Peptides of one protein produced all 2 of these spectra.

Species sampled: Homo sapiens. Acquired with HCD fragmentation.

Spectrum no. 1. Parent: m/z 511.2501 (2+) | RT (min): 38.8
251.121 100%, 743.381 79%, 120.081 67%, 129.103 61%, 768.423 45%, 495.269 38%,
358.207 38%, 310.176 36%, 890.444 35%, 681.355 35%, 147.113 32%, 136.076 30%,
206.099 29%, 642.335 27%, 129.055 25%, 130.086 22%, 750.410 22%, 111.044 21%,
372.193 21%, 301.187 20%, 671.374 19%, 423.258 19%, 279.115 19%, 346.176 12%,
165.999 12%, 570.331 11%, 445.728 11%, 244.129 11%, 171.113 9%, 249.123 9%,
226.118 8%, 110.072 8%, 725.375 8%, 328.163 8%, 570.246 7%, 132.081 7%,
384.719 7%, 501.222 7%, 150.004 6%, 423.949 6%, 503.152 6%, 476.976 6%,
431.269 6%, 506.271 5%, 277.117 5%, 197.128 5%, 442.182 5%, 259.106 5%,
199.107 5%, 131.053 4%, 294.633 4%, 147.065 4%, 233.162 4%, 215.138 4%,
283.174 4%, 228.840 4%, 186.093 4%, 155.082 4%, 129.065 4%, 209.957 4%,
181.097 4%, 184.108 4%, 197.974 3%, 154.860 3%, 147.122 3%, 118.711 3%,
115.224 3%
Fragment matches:
- y1+ +K, 147.113
- y3+ +PG, 301.187
- y4+ +G, 358.207
- y5+ +H, 495.269
- y6+ +F, 642.335
- y7+ +T, 743.381
- y7++, 372.193
- y8+ +F, 890.444
- y8++, 445.728
- b2+ +MF, 279.115
- y1-H2O+, 129.103
- y1-NH3+, 130.086
- y3-H2O+, 283.174
- y7-H2O+, 725.375
- a2+, 251.121
- int GP, 155.082
- int FT, 249.123
- imm. H, 110.072
- imm. F, 120.081
Best match: MFTFHGPGK, 99%

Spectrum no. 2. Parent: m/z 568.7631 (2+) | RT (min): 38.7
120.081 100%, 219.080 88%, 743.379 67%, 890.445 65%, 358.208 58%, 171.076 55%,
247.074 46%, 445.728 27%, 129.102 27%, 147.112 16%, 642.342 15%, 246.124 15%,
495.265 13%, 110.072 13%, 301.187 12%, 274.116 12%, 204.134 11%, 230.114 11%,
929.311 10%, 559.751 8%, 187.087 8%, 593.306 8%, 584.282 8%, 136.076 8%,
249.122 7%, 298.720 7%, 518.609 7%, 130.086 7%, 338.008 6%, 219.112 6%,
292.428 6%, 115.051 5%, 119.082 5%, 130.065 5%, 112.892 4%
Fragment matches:
- y1+ +K, 147.112
- y2+ +G, 204.134
- y3+ +P, 301.187
- y4+ +G, 358.208
- y5+ +H, 495.265
- y6+ +F, 642.342
- y7+ +T, 743.379
- y8+ +F, 890.445
- y8++, 445.728
- b2+ +DM, 247.074
- y1-H2O+, 129.102
- y1-NH3+, 130.086
- a2+, 219.080
- precursor-H2O++, 559.751
- int FT, 249.122
- imm. H, 110.072
- imm. F, 120.081
Best match: DMFTFHGPGK, 99%

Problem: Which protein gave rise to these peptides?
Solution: E3 SUMO-protein ligase RanBP2 (RANBP2, P49792).